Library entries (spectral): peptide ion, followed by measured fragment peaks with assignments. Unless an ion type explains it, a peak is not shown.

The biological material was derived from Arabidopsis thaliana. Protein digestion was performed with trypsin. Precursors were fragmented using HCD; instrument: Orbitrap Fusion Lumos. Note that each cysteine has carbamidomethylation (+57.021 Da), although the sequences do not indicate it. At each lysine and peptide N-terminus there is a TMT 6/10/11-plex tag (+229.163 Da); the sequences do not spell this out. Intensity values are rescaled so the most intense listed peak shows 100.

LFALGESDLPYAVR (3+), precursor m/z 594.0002
120.081 4 imm F
136.076 6 imm Y
159.077 3 internal GE-CO
171.113 2 internal LG
175.119 10 y1
187.072 13 internal GE
203.067 2 internal SD
230.171 7 cleaved tag
233.129 6 internal PY-CO
261.124 4 internal PY
274.188 2 y2
303.175 16 y5++
315.260 3 a1
328.198 3 y3-NH3
332.161 8 internal PYA
343.255 9 b1
345.225 8 y3
389.132 2 internal GESD
431.230 2 internal PYAV
462.329 2 a2
490.324 19 b2
508.289 14 y4
533.366 5 a3
561.361 61 b3
605.342 100 y5
646.451 4 a4
674.445 36 b4
701.404 3 y6-NH3
718.426 21 y6
731.467 32 b5
832.515 3 a6
833.453 11 y7
860.509 13 b6
902.474 2 y8-H2O
920.485 13 y8
947.541 2 b7
1044.558 4 b8-H2O
1049.528 2 y9
1062.568 38 b8
1088.537 2 y10-H2O
1106.548 5 y10
1175.652 2 b9
Posterior probability: 99%

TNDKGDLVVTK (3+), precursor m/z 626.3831
230.170 36 cleaved tag
331.218 6 b1
376.276 17 y1
445.262 3 b2
459.277 4 b4++
477.324 27 y2
487.788 4 b5++
530.314 3 internal DKG
545.301 100 b6++
560.288 31 b3
576.392 27 y3
601.843 26 b7++
620.379 9 prec-H2O+++
620.712 15 prec-NH3+++
651.378 34 b8++
659.430 31 y8++
675.460 12 y4
700.912 16 b9++
716.944 4 y9++
751.437 6 b10++
773.964 7 y10++
788.544 40 y5
960.591 6 y7
1089.594 5 b6
1202.679 3 b7
1301.743 5 b8
Posterior probability: 99%

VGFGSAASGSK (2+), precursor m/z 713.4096
230.170 100 cleaved tag
301.244 20 a1
329.239 27 b1
376.276 57 y1
386.261 13 b2
463.308 6 y2
505.334 11 a3
520.331 12 y3
533.329 15 b3
590.351 6 b4
607.362 15 y4
649.389 6 a5
677.383 13 b5
678.398 15 y5
704.404 13 prec-H2O++
720.426 4 a6
748.423 11 b6
819.457 12 b7
836.467 8 y7
893.489 16 y8
906.488 8 b8
963.512 2 b9
1022.554 3 y9-H2O
1040.559 9 y9
1050.544 3 b10
1079.562 3 y10-H2O
1097.579 44 y10
Posterior probability: 99%

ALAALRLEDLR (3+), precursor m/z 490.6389
112.087 2 imm R-NH3
158.093 4 y1-NH3
175.119 13 y1
230.170 10 cleaved tag
243.134 2 internal LE
271.177 4 y2-NH3
288.203 82 y2
301.208 2 b1
403.230 2 y3
413.280 3 b6++
414.292 3 b2
485.329 6 b3
532.274 3 y4
534.343 7 b8++
556.366 20 b4
591.856 100 b9++
645.355 5 y5
648.397 2 b10++
669.448 2 b5
784.430 2 y6-NH3
808.524 3 b6-NH3
897.513 2 y7-NH3
Posterior probability: 99%